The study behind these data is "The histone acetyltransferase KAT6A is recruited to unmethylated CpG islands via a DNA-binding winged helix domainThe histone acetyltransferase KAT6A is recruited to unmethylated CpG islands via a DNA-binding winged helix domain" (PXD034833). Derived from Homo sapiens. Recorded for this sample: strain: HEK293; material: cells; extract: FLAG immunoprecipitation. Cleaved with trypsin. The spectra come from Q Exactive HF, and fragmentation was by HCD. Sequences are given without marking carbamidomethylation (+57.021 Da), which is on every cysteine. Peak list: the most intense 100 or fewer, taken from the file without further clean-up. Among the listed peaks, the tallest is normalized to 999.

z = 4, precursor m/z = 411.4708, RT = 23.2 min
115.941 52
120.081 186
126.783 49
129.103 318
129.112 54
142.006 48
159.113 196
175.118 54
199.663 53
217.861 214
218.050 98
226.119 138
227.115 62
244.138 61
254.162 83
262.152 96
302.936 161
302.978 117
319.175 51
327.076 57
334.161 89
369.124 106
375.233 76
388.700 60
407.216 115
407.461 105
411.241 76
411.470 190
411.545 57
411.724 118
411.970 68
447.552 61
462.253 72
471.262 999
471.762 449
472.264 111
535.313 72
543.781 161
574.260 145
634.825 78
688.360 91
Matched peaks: y1 +R 175.118, y2 +S 262.152, y3 +L 375.233, y6 +PSE 688.360, y8(2+) +PR 471.262, y9(2+) +K 535.313, b2 +SR 244.138, b5 +ESN 574.260, b8(3+) +KPR 319.175, b11(2+) +PSE 634.825, y8-H2O(2+) 462.253, b2-NH3 227.115, p-NH3(4+) 407.216, p(4+) 411.470, PR internal 254.162, imm R 129.112, p(4+) isotope 411.724, y8(2+) isotope 471.762, y8(2+) 2nd isotope 472.264
Likeliest peptide: SRESNKPRPSELSR, probability 99%
Molecular formula: C66H115N25O24; Theoretical neutral mass: 1641.8547 Da; Precursor mass error: -0.4 ppm; Taxon: Homo sapiens; Measured neutral mass: 1641.854 Da; Order not fixed by the main ion series: S1-R2, E3-N5, P7-R8, P9-E11